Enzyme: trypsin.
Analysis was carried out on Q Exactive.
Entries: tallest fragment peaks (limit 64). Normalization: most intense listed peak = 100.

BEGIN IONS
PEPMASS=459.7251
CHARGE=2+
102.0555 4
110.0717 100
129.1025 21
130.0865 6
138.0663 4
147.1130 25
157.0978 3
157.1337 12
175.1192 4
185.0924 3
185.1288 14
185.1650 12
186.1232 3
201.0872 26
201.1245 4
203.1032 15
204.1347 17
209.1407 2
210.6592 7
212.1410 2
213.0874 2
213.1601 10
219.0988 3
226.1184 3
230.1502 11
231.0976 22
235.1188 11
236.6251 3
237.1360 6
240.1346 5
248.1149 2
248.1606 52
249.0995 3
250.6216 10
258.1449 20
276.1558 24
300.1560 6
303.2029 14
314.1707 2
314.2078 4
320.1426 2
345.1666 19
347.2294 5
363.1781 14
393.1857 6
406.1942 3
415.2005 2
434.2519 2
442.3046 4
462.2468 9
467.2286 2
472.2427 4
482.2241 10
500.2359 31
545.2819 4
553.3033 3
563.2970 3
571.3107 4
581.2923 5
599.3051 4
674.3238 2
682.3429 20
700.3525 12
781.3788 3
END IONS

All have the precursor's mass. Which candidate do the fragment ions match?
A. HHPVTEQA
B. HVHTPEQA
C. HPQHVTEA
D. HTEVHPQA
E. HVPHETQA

C, HPQHVTEA.

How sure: high, 99%
Annotation: 102.06 = imm E, 110.07 = imm H, 201.09 = y2-H2O, 201.12 = int. VT, 203.10 = int. TE-CO, 209.14 = int. HV-CO, 213.09 = int. TE-H2O, 219.10 = y2, 226.12 = int. PQ, 231.10 = int. TE, 235.12 = b2, 237.14 = int. HV, 250.62 = b4++, 300.16 = b5++, 320.14 = y3, 345.17 = b3-H2O, 363.18 = b3, 406.19 = b7-H2O++, 415.20 = b7++, 462.25 = int. PQHV, 472.24 = a4, 482.22 = b4-H2O, 500.24 = b4, 563.30 = int. PQHVT, 571.31 = a5, 581.29 = b5-H2O, 599.31 = b5, 682.34 = b6-H2O, 700.35 = b6, 781.38 = y7